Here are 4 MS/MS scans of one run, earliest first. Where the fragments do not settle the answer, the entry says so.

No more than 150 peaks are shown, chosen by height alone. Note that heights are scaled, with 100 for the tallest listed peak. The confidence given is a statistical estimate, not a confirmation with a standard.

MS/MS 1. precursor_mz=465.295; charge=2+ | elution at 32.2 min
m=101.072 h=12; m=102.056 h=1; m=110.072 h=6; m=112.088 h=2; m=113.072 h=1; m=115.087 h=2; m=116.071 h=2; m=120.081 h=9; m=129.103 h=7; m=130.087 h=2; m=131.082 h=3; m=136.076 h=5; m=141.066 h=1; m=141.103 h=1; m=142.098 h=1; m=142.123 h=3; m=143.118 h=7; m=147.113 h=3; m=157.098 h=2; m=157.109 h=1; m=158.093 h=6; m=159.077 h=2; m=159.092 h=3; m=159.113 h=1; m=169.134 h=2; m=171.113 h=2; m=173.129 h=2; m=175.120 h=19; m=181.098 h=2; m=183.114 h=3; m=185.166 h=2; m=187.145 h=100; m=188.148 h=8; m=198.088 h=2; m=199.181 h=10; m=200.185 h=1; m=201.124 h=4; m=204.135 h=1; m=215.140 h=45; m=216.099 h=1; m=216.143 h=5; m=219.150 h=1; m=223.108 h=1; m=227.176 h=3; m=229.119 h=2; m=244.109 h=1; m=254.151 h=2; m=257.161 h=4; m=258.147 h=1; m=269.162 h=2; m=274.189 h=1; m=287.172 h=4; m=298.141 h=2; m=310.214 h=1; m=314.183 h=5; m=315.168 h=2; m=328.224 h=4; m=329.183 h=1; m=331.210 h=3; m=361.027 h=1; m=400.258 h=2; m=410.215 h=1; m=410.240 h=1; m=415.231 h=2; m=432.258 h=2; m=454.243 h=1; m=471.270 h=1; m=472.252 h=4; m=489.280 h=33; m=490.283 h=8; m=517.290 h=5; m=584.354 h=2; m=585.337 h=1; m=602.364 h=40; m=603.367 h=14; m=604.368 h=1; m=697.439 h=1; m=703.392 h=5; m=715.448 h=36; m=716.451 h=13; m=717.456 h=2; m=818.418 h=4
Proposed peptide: TILIE(+57.02)RK (very weak, 20%) / TLILE(+57.02)RK (very weak, 20%)
The sequence fits with Ile and with Leu.
Ion assignments (first sequence): y_1 +K 147.11, y_3 +E(+57.02)R 489.28, y_4 +I 602.36, y_5 +L 715.45, b_2 +TI 215.14, b_3 +L 328.22, y_1-H2O 129.10, y_1-NH3 130.09, y_3-H2O 471.27, y_3-NH3 472.25, y_4-H2O 584.35, y_4-NH3 585.34, y_5-H2O 697.44, b_3-H2O 310.21, a_2 187.15, internal-IL-CO 199.18, internal-IL 227.18, immonium R-NH3 112.09, a_2 iso1 188.15, internal-IL-CO iso1 200.19, b_2 iso1 216.14, y_3 iso1 490.28, y_4 iso1 603.37, y_4 iso2 604.37, y_5 iso1 716.45, y_5 iso2 717.46

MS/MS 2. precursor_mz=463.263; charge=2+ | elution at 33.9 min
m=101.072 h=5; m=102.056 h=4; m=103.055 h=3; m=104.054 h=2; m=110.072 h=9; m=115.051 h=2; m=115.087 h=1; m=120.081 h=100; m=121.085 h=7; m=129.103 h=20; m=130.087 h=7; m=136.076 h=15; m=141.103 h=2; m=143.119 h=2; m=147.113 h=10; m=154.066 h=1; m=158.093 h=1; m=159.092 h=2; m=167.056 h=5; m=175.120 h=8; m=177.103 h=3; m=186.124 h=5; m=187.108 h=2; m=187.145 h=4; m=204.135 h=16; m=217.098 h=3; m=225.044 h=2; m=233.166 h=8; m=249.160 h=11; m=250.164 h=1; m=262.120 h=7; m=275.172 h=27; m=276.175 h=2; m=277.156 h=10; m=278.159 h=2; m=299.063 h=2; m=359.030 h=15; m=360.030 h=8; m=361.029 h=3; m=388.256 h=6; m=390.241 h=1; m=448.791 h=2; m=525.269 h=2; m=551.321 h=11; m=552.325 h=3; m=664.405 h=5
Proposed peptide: GGFIYIAGK (very strong, 99%)
Elemental formula: C45H68N10O11 | Termini: one end was not made by the enzyme | Stretches of unproven order: none
Ion assignments: y_1 +K 147.11, y_2 +G 204.14, y_3 +A 275.17, y_4 +I 388.26, y_5 +Y 551.32, y_6 +I 664.41, b_2 +GG 115.05, b_3 +F 262.12, y_1-H2O 129.10, y_1-NH3 130.09, y_2-H2O 186.12, y_2-NH3 187.11, internal-IY-CO 249.16, internal-IY 277.16, internal-IYI 390.24, immonium F 120.08, immonium Y 136.08, immonium F iso1 121.09, internal-IY-CO iso1 250.16, y_3 iso1 276.18, internal-IY iso1 278.16, y_5 iso1 552.33

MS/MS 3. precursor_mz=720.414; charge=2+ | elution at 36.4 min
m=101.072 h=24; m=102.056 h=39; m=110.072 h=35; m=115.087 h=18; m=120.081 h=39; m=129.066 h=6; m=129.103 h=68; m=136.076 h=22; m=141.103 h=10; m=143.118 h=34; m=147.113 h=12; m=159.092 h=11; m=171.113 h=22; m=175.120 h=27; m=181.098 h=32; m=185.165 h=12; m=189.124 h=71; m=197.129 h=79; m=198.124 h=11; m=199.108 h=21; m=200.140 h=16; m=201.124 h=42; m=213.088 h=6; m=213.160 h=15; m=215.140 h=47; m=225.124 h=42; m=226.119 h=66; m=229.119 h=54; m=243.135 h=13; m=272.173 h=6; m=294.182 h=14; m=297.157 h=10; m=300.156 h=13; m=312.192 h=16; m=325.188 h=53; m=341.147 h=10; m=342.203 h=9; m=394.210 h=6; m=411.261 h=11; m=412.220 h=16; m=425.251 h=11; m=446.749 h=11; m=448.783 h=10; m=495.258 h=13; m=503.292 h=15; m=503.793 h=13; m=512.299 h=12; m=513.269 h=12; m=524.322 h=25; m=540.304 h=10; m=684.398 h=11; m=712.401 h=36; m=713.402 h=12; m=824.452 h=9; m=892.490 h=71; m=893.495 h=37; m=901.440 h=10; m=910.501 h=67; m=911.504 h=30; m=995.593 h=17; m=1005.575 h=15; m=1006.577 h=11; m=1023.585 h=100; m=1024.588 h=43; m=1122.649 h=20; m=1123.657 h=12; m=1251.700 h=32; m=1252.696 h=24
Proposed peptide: KAPQVSTPTLVEIG (very strong, 99%)
Elemental formula: C64H110N16O21 | Protein: Albumin (ALB, P35747) | Position in protein: 437-450 | Termini: one end was not made by the enzyme | Stretches of unproven order: K1-A2, P3-Q4, S6-T7, P8-T9, I13-G14
Ion assignments: y_2 +IG 189.12, b_2 +KA 200.14, b_4 +PQ 425.25, b_5 +V 524.32, b_7 +ST 712.40, b_9 +PT 910.50, b_10 +L 1023.59, b_10²⁺ 512.30, b_11 +V 1122.65, b_12 +E 1251.70, y_2-H2O 171.11, y_3-H2O 300.16, b_9-H2O 892.49, b_9-H2O²⁺ 446.75, b_10-H2O 1005.58, b_10-H2O²⁺ 503.29, a_10 995.59, internal-PTL-H2O 294.18, internal-APQ 297.16, internal-PTL 312.19, internal-PQV 325.19, internal-LVE 342.20, internal-PTLV 411.26, internal-PQVS 412.22, internal-PQVST 513.27, internal-PTLVE 540.30, immonium Q 101.07, immonium E 102.06, b_10-H2O²⁺ iso1 503.79, b_7 iso1 713.40, b_9-H2O iso1 893.50, b_9 iso1 911.50, b_10-H2O iso1 1006.58, b_10 iso1 1024.59, b_11 iso1 1123.66, b_12 iso1 1252.70

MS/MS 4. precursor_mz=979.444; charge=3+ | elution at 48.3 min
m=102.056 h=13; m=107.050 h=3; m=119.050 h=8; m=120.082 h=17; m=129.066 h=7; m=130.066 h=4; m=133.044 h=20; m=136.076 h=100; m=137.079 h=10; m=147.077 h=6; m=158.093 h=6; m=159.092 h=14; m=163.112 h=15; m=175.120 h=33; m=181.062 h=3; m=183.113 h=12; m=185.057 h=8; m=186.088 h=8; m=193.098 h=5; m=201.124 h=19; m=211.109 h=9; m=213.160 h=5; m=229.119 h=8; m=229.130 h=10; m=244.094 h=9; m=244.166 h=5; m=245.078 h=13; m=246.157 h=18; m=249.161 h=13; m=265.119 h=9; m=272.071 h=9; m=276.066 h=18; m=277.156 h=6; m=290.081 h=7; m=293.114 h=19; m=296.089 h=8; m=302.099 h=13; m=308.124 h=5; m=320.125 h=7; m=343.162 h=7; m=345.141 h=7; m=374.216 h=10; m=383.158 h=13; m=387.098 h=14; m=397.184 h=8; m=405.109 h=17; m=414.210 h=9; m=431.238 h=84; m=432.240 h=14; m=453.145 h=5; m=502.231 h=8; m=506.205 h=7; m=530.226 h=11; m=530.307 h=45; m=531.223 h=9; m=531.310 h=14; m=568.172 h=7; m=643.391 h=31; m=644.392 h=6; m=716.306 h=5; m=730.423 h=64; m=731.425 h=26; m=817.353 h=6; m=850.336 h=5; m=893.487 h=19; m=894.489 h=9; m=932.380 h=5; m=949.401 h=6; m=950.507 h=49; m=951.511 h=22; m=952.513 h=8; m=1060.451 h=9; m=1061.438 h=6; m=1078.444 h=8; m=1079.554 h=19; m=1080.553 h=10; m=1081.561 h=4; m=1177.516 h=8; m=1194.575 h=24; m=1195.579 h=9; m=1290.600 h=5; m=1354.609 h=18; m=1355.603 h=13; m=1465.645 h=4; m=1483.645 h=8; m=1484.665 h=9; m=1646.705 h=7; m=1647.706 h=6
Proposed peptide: EVN(+0.98)GFWTNEVLYEC(+57.02)DEGYSLVGQAR (strong, 95%)
Elemental formula: C129H186N32O45S | Protein: Complement component 4 binding protein alpha (C4BPA, A0A3Q2HVB6) | Position in protein: 558-582 | Stretches of unproven order: E1-V2, N3-N8
Ion assignments: y_1 +R 175.12, y_2 +A 246.16, y_3 +Q 374.22, y_4 +G 431.24, y_5 +V 530.31, y_6 +L 643.39, y_7 +S 730.42, y_8 +Y 893.49, y_9 +G 950.51, y_10 +E 1079.55, y_11 +D 1194.58, y_12 +C(+57.02) 1354.61, y_13 +E 1483.65, y_14 +Y 1646.71, b_2 +EV 229.12, b_8 949.40, b_9 +E 1078.44, b_10 +V 1177.52, b_11 +L 1290.60, y_1-NH3 158.09, y_2-NH3 229.13, y_4-NH3 414.21, y_13-H2O 1465.65, b_2-H2O 211.11, b_4-H2O 383.16, b_5-H2O 530.23, b_6-H2O 716.31, b_7-H2O 817.35, b_8-NH3 932.38, a_1 102.06, a_2 201.12, internal-GQ 186.09, internal-VL 213.16, internal-NE 244.09, internal-DE 245.08, internal-LY-CO 249.16, internal-YE-CO 265.12, internal-EC(+57.02)-H2O 272.07, internal-C(+57.02)D 276.07, internal-LY 277.16, internal-EC(+57.02) 290.08, internal-YE 293.11, internal-DEG 302.10, internal-GYS 308.12, internal-N(+0.98)GF 320.13, internal-NEV 343.16, internal-TNE 345.14, internal-EC(+57.02)D-H2O 387.10, internal-EC(+57.02)D 405.11, internal-YEC(+57.02) 453.15, internal-N(+0.98)GFW 506.21, internal-WTNE 531.22, internal-YEC(+57.02)D 568.17, immonium F 120.08, immonium C(cam) 133.04, immonium Y 136.08, immonium W 159.09, immonium Y iso1 137.08, y_4 iso1 432.24, y_5 iso1 531.31, y_6 iso1 644.39, y_7 iso1 731.43, y_8 iso1 894.49, y_9 iso1 951.51, y_9 iso2 952.51, y_10 iso1 1080.55, y_10 iso2 1081.56, y_11 iso1 1195.58, y_12 iso1 1355.60, y_14 iso1 1647.71

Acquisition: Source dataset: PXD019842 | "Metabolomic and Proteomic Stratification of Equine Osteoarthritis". The material is from Equus caballus. The sample: material: synovial fluid; extract: native (no depletion). The peptides result from digestion with trypsin. Instrument | Q Exactive.